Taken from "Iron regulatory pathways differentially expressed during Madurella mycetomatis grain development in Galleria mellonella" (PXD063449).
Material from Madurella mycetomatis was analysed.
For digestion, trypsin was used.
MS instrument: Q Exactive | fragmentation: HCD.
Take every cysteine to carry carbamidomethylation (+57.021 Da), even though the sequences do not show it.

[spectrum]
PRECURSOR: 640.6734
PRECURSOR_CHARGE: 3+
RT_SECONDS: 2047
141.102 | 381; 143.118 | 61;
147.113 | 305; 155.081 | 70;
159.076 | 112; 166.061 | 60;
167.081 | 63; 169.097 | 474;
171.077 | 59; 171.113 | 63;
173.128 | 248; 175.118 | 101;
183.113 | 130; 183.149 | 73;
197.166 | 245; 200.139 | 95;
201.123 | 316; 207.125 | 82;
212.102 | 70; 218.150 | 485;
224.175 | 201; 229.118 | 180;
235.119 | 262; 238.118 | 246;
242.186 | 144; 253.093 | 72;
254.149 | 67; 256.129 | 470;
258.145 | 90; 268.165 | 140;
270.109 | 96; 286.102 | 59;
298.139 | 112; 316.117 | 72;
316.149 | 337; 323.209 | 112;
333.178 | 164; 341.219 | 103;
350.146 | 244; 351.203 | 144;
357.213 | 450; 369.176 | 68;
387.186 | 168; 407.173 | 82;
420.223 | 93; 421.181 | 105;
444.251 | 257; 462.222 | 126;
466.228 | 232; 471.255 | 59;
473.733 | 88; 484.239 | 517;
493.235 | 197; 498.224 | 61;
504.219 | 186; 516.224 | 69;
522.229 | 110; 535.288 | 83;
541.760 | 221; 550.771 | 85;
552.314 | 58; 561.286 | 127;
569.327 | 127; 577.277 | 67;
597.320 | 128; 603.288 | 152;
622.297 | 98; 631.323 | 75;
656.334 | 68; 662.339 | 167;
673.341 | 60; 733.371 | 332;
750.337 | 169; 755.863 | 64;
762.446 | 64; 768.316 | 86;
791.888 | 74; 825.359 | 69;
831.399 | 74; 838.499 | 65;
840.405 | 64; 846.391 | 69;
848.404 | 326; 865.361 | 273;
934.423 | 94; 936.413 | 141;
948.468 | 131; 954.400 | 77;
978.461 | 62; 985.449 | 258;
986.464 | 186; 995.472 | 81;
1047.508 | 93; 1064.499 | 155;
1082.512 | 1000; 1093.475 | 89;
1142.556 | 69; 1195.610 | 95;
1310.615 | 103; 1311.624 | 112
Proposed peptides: {"KLPASIDLPHDATVEDAK": "firm, 99%"}
Mods: none
Formula: C84H138N22O29
Theoretical neutral mass: 1919.0000 Da
Intensity explained: 48%
Bond coverage: 14 of 17
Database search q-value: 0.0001
Protein match: very-long-chain enoyl-CoA reductase (MMYC01_201994, A0A175WF67)
Residues: 19-36
Measured neutral mass: 1918.998 Da
Peak labels:
147.113	y1
218.150	y2
333.178	y3
462.222	y4
561.286	y5
662.339	y6
733.371	y7
848.404	y8
985.449	y9
493.235	y9++
1082.512	y10
541.760	y10++
1195.610	y11
1310.615	y12
755.863	y14++
242.186	b2
838.499	b8
200.139	y2-H2O
201.123	y2-NH3
316.149	y3-NH3
1064.499	y10-H2O
831.399	y16-NH3++
224.175	b2-H2O
238.118	internal PAS-H2O
256.129	internal PAS
316.117	internal EDA
350.146	internal PHD
387.186	internal ASID
421.181	internal PHDA
484.239	internal PASID
522.229	internal PHDAT
597.320	internal PASIDL
1311.624	y12 isotope